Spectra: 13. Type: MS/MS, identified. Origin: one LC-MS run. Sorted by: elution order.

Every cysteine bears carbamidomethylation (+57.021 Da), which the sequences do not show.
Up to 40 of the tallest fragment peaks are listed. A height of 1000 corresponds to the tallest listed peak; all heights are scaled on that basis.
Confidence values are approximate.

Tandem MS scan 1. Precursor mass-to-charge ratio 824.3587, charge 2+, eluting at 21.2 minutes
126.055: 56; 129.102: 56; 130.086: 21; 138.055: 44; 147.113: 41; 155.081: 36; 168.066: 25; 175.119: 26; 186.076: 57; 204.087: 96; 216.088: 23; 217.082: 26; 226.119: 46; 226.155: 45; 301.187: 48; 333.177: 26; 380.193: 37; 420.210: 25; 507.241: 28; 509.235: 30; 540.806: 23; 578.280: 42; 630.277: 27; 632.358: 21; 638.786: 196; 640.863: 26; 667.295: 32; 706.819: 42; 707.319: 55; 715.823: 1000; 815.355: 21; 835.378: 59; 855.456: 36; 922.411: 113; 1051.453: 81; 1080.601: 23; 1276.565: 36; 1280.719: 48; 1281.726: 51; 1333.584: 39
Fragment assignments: y1-H2O (129.10) | y1-NH3 (130.09) | y1 (147.11) | internal-PG (155.08) | b2 (217.08) | internal-PQ (226.12) | y3 (333.18) | internal-PGPQ (380.19) | y4 (420.21) | y5 (507.24) | internal-PGPQE (509.24) | y6 (578.28) | y13-NH3 2+ (630.28) | y13 2+ (638.79) | y14 2+ (667.30) | y15-H2O 2+ (706.82) | y7 (707.32) | y15 2+ (715.82) | y9 (835.38) | y10 (922.41) | y11 (1051.45) | y13 (1276.57) | y14 (1333.58)
Best hit: TDPGPQESGAEASSGEK at M+1
Assignment confidence: 0.90
Mods: none
Residues the ladder does not order: T1-D2, P5-Q6, G9-A10, G15-E16

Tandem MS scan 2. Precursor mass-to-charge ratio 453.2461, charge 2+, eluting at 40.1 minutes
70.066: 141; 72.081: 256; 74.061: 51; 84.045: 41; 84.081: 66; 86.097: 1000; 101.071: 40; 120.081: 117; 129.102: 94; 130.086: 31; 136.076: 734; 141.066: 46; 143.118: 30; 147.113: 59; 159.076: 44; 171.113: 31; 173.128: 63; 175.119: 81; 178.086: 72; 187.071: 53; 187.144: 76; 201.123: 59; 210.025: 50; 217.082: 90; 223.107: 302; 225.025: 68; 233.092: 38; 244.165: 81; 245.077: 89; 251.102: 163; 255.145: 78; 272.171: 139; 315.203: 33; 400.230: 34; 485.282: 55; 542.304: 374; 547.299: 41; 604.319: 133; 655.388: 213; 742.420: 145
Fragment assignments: imm(P) (70.07) | imm(V) (72.08) | imm(L/I) (86.10) | imm(Y) (136.08) | internal-IG-CO (143.12) | internal-IG (171.11) | internal-SI-CO (173.13) | y1 (175.12) | internal-SI (201.12) | a2 (223.11) | b2-H2O (233.09) | b2 (251.10) | y2-NH3 (255.15) | y2 (272.17) | y4 (485.28) | y5 (542.30) | y6 (655.39) | y7 (742.42)
Best hit: YSIGNVPR
Assignment confidence: 0.99
Mods: none
Residues the ladder does not order: N5-V6

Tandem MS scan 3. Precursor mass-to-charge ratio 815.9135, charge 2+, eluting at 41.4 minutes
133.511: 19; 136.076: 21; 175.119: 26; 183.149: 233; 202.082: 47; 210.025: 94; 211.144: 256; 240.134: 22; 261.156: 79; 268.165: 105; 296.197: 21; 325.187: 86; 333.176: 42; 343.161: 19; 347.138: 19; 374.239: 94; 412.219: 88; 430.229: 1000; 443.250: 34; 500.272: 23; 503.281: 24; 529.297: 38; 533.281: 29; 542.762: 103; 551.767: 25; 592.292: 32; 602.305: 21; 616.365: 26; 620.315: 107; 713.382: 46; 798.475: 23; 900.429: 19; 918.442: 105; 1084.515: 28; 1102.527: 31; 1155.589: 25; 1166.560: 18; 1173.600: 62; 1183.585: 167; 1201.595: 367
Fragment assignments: internal-PL-CO (183.15) | y3-H2O (202.08) | internal-PL (211.14) | b3 (268.17) | internal-PLGG (325.19) | y4 (333.18) | y5-H2O (412.22) | y5 (430.23) | y6 (529.30) | b5 (533.28) | b11-H2O 2+ (542.76) | b11 2+ (551.77) | b12-H2O 2+ (592.29) | b6-H2O (602.31) | b6 (620.32) | y8 (713.38) | b9-H2O (900.43) | b9 (918.44) | b11-H2O (1084.52) | b11 (1102.53) | a12 (1173.60) | b12-H2O (1183.59) | b12 (1201.60)
Best hit: IGPQHSPSNPSVPLGGS
Assignment confidence: 0.90
Mods: none
Residues the ladder does not order: I1-P3, Q4-H5, P7-N9, P10-S11, L14-S17

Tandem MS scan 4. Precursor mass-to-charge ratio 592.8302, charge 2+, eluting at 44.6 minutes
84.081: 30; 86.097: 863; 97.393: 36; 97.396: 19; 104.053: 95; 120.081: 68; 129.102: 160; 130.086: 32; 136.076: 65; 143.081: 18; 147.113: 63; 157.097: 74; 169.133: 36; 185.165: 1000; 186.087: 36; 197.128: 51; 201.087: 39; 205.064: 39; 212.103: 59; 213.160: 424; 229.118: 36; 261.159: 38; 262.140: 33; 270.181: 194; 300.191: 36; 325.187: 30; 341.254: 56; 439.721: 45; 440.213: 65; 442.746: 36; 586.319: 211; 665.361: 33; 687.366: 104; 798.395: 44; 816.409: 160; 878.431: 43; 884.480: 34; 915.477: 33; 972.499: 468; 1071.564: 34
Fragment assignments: imm(K-NH3) (84.08) | imm(L/I) (86.10) | y1-H2O (129.10) | y1-NH3 (130.09) | y1 (147.11) | internal-VG (157.10) | a2 (185.17) | internal-PN (212.10) | b2 (213.16) | internal-VE (229.12) | y2 (262.14) | b3 (270.18) | internal-PNI (325.19) | internal-PNID (440.21) | y5 (586.32) | y6 (687.37) | y7-H2O (798.40) | y7 (816.41) | y8 (915.48) | y9 (972.50) | y10 (1071.56)
Best hit: IVGVETPNIDK
Assignment confidence: 0.99
Mods: none
Residues the ladder does not order: P7-I9

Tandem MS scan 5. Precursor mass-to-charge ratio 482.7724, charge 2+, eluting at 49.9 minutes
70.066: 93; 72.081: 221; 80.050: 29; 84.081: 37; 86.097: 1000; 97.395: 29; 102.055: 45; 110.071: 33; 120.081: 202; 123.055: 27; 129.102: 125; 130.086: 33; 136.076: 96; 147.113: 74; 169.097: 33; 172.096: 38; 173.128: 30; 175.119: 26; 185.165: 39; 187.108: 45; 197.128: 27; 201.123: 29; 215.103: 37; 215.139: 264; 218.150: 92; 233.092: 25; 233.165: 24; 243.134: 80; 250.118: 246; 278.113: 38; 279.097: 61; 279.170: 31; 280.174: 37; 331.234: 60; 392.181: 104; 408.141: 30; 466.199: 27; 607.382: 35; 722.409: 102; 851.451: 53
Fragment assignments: imm(K-NH3) (84.08) | imm(L/I) (86.10) | imm(E) (102.06) | y1-H2O (129.10) | y1-NH3 (130.09) | imm(Y) (136.08) | y1 (147.11) | y2-NH3 (201.12) | a2 (215.14) | y2 (218.15) | b2 (243.13) | internal-DY (279.10) | y3 (331.23) | internal-DYL (392.18) | internal-EDY (408.14) | y5 (607.38) | y6 (722.41) | y7 (851.45)
Best hit: LEDYLIAK
Assignment confidence: 0.99
Mods: none
Residues the ladder does not order: Y4-L5

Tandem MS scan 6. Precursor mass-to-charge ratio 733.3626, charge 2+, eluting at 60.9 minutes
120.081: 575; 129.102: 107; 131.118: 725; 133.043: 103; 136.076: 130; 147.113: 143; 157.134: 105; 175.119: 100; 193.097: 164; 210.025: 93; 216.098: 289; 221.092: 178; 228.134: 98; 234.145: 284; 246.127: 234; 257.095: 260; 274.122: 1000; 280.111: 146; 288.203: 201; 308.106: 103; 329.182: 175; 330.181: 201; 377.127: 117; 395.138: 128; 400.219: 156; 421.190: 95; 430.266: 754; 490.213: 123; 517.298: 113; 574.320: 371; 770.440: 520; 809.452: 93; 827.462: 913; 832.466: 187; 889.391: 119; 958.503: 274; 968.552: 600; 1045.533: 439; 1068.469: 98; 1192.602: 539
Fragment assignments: imm(F) (120.08) | y1-H2O (129.10) | imm(C(cam)) (133.04) | y1 (147.11) | y2 (234.15) | a2 (246.13) | b2 (274.12) | internal-CF-CO (280.11) | internal-CF (308.11) | internal-CFS-H2O (377.13) | internal-CFS (395.14) | b3 (421.19) | y4 (430.27) | b4-H2O (490.21) | y5 (517.30) | y6 (574.32) | y8 (770.44) | y9-H2O (809.45) | y9 (827.46) | y10 (958.50) | y11 (1045.53) | y12 (1192.60)
Best hit: LCFSMGPVGSPVSK
Assignment confidence: 0.99
Mods: only the fixed ones
Residues the ladder does not order: L1-C2, P7-V8, P11-V12

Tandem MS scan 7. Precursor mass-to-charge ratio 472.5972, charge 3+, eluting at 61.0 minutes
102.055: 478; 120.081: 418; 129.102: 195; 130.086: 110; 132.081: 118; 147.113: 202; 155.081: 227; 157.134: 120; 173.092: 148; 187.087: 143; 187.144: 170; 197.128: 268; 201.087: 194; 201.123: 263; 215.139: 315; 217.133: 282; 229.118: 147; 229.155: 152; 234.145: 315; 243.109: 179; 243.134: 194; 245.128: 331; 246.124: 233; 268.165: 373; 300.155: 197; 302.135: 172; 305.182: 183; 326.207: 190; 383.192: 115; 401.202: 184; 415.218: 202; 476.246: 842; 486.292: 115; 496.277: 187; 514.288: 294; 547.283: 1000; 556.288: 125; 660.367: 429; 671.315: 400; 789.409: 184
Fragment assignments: imm(E) (102.06) | y1-H2O (129.10) | y1-NH3 (130.09) | y1 (147.11) | internal-TA-H2O (155.08) | internal-TA (173.09) | a2 (187.14) | b2-H2O (197.13) | internal-AE (201.09) | internal-EV-CO (201.12) | b2 (215.14) | internal-EV (229.12) | y2 (234.15) | internal-AGN (243.11) | internal-LE (243.13) | b3-H2O (268.17) | internal-AEV (300.16) | internal-TAE (302.14) | y3 (305.18) | internal-TAEV (401.20) | b4 (415.22) | y5 (476.25) | a5 (486.29) | b5-H2O (496.28) | b5 (514.29) | y6 (547.28) | y7 (660.37) | y8 (789.41)
Best hit: LTAEVLELAGNASK
Assignment confidence: 0.99
Mods: none
Residues the ladder does not order: L1-T2, A3-E4, G10-N11

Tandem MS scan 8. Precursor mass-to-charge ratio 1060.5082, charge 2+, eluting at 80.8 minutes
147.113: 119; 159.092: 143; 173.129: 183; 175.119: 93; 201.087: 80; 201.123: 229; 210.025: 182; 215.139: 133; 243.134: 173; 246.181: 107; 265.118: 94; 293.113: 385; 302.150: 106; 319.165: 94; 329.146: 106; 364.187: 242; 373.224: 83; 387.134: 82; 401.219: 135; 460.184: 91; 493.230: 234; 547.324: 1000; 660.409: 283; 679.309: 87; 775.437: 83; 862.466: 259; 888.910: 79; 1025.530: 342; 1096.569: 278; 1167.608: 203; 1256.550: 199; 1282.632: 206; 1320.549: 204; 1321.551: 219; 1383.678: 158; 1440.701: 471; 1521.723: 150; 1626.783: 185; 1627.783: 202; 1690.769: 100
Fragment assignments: y1 (147.11) | imm(W) (159.09) | a2 (173.13) | b2 (201.12) | y2 (246.18) | internal-YE-CO (265.12) | internal-YE (293.11) | internal-PGF (302.15) | b3 (364.19) | internal-PGFV (401.22) | internal-WGTD (460.18) | b4 (493.23) | y5 (547.32) | y6 (660.41) | b5 (679.31) | y7 (775.44) | y8 (862.47) | y9 (1025.53) | y10 (1096.57) | y11 (1167.61) | y12 (1282.63) | y13 (1383.68) | y14 (1440.70) | y15 (1626.78) | y15 M+1 (1627.78)
Best hit: SLYEWGTDAAYSDLPGFVK at M+1
Assignment confidence: 0.99
Mods: none
Residues the ladder does not order: S1-L2, P15-F17

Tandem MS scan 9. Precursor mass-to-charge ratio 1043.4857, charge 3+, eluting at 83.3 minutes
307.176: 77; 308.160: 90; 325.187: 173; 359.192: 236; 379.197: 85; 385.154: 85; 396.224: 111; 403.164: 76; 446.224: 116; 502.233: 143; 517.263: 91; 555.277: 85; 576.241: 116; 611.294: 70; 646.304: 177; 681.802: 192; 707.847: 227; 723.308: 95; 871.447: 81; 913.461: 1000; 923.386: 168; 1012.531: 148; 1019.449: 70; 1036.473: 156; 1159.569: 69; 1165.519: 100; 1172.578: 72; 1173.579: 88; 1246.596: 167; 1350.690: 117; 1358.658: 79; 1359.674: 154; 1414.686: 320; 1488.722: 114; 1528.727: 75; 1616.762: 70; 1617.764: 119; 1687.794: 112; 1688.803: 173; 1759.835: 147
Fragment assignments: y3 (359.19) | internal-PASM[+15.9949] (403.16) | y4 (446.22) | internal-PASM[+15.9949]V (502.23) | y5 (517.26) | internal-PGIEAS (555.28) | b5 (576.24) | y6 (646.30) | y14 2+ (707.85) | b6 (723.31) | y9 (913.46) | b8 (923.39) | y10 (1012.53) | b9-NH3 (1019.45) | b9 (1036.47) | y11 (1159.57) | b10 (1165.52) | y12 (1246.60) | y14-CH4SO (1350.69) | y14 (1414.69) | y15 (1528.73)
Best hit: NPSNYFAEIEQSAFNPASM[+15.9949]VPGIEASPDK at M+2
Assignment confidence: 0.98
Mods: oxidation on M19
Residues the ladder does not order: N1-Y5, A7-E8, Q11-F14, P16-A17, P21-I23, P27-K29

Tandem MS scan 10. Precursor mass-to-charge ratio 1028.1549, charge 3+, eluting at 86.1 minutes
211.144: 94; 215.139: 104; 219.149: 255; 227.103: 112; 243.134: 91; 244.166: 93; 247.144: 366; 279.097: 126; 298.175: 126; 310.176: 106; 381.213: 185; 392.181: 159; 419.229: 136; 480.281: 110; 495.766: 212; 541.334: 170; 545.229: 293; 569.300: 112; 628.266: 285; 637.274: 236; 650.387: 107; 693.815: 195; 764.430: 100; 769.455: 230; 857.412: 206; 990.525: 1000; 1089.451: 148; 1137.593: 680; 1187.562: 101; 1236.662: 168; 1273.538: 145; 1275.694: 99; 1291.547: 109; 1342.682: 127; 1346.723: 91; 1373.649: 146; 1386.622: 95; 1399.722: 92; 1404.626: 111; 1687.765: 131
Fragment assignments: a2 (215.14) | internal-VF-CO (219.15) | internal-PE (227.10) | b2 (243.13) | internal-VF (247.14) | internal-YD (279.10) | y2 (310.18) | y3 (381.21) | internal-LYD (392.18) | y4 (480.28) | y9 2+ (495.77) | y10 2+ (569.30) | y6 (650.39) | y7 (764.43) | y9 (990.53) | b10 (1089.45) | y10 (1137.59) | y11 (1236.66) | b12-H2O (1273.54) | b12 (1291.55) | b13-H2O (1386.62) | y12 (1399.72) | b13 (1404.63)
Best hit: LEEQM[+15.9949]GGDNVTTLYDYVFPENGLVAYK at M+1
Assignment confidence: 0.99
Mods: oxidation on M5
Residues the ladder does not order: L1-E2, E3-V10, Y14-D15, P19-E20, G22-L23, Y26-K27

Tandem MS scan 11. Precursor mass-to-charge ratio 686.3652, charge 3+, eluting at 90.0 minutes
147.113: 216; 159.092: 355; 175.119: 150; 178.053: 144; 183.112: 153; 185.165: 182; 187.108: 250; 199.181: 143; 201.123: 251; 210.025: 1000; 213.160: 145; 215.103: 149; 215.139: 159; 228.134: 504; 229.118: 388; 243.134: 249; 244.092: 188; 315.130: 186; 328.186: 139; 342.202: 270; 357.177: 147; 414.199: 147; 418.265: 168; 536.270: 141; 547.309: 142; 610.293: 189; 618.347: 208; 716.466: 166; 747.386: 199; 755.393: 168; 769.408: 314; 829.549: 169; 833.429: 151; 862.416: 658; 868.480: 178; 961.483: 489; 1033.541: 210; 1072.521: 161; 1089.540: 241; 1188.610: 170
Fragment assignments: y1 (147.11) | internal-VD-CO (187.11) | a2 (201.12) | internal-VD (215.10) | internal-VQ (228.13) | b2 (229.12) | internal-DQ (244.09) | internal-DQA (315.13) | b3 (342.20) | internal-IDQ (357.18) | internal-DQAV (414.20) | y4 (418.27) | y10-H2O 2+ (536.27) | y5 (547.31) | y6 (618.35) | y7 (747.39) | b7 (769.41) | y8 (862.42) | b8 (868.48) | y9 (961.48) | y10-NH3 (1072.52) | y10 (1089.54) | y11 (1188.61)
Best hit: IDLIDQAVVQVDEAESLAK at M+1
Assignment confidence: 0.99
Mods: none
Residues the ladder does not order: I1-D2, I4-A7, S16-A18

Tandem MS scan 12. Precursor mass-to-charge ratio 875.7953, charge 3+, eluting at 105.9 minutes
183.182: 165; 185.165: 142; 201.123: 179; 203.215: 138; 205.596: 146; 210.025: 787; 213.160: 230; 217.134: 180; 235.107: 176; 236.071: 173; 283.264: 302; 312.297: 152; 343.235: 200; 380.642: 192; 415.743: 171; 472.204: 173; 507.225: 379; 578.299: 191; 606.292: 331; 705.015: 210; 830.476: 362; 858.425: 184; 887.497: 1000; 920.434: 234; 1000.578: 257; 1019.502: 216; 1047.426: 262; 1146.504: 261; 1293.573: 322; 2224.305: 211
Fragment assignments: b2 (235.11) | y3 (343.24) | y8 2+ (415.74) | internal-PFFD (507.23) | internal-PFFDV (606.29) | y8 (830.48) | y9 (887.50) | b9 (920.43) | y10 (1000.58) | b10 (1019.50)
Best hit: SFLDAASEVVPFFDVLGPTAFAPVK at M+1
Assignment confidence: 0.90
Mods: none
Residues the ladder does not order: S1-F2, L3-V9, P11-V15, P18-A22, P23-K25

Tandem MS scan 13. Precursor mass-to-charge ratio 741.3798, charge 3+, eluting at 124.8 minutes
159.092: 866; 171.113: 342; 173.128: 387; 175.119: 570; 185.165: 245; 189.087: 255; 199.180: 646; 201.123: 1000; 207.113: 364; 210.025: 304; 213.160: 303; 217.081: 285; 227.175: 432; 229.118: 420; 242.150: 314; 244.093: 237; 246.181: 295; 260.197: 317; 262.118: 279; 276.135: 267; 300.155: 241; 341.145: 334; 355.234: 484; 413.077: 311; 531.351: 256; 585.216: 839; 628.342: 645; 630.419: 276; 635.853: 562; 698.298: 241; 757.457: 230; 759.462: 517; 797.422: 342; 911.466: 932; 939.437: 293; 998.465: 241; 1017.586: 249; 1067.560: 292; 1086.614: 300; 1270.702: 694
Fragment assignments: imm(W) (159.09) | a2 (189.09) | b2 (217.08) | y2 (260.20) | y5 (531.35) | y6 (630.42) | y13 2+ (635.85) | y7 (759.46) | y11 (1086.61) | y13 (1270.70)
Best hit: SEWSVSFQPSGGNVEVTGILK at M+1
Assignment confidence: 0.90
Mods: none
Residues the ladder does not order: S1-E2, W3-Q8, P9-S10, G11-V14, T17-I19, L20-K21

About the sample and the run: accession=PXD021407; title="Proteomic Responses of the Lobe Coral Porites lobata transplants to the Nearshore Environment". The origin of the sample is Porites lobata. Coral host S9 fraction in 6 M urea, centrifuged to remove zooxanthellae; reduced, alkylated, trypsin-digested; nanoLC C18 (5-35% acetonitrile, 90 min) on Q Exactive, top-20 DDA, triplicate injections, QC every 5th injection. Protein cleavage by trypsin. How were the spectra acquired? On Q Exactive, using HCD.